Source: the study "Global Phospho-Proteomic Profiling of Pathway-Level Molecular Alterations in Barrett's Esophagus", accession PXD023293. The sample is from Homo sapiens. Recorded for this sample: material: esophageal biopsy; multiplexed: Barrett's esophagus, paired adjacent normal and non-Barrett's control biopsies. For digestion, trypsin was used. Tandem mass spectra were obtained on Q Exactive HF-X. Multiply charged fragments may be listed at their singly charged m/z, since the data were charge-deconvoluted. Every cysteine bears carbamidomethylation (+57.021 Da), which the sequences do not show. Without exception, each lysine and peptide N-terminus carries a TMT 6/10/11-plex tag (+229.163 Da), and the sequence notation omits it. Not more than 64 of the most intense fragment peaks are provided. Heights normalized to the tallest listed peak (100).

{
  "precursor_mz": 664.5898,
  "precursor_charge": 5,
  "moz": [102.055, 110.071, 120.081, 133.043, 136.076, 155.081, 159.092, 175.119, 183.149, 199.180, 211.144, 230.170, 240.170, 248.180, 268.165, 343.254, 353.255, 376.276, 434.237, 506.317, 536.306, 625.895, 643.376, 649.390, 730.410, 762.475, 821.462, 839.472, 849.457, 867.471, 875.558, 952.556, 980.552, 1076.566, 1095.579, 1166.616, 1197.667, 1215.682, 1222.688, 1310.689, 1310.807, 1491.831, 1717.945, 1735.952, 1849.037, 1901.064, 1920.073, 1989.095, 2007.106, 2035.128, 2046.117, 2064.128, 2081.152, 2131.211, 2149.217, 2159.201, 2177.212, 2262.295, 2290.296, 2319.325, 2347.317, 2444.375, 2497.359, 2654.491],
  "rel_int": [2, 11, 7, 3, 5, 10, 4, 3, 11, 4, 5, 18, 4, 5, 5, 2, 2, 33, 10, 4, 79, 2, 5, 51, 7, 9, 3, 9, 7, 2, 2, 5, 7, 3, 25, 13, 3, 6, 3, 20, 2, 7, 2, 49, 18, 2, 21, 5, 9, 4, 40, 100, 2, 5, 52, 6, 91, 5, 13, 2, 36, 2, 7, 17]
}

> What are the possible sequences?
IYHSHIDAPKDIASGLIGPLIICK
Match confidence: 99%

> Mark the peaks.
ion	m/z
b15	2064.128
b16	2177.212
y2	536.306
a16	2149.217
y3	649.390
b11	1735.952
b15-H2O	2046.117
b18	2347.317
y1	376.276
b7	1095.579
b13	1920.073
whole tag	230.170
b12	1849.037
b17	2290.296
b8	1166.616
imm H	110.071
PL-CO internal	183.149
b5++	434.237
GP internal	155.081
a5	839.472
y4	762.475
b14	2007.106
b6	980.552
b5-H2O	849.457
b4	730.410
b16-H2O	2159.201
PL internal	211.144
b14-H2O	1989.095
IGP internal	268.165
a6	952.556
a17	2262.295
b3	643.376
imm Y	136.076
b2	506.317
b19++	1222.688
imm C(cam)	133.043
b1	343.254
b11-H2O	1717.945
y5	875.558
a18	2319.325
b5	867.471
b19	2444.375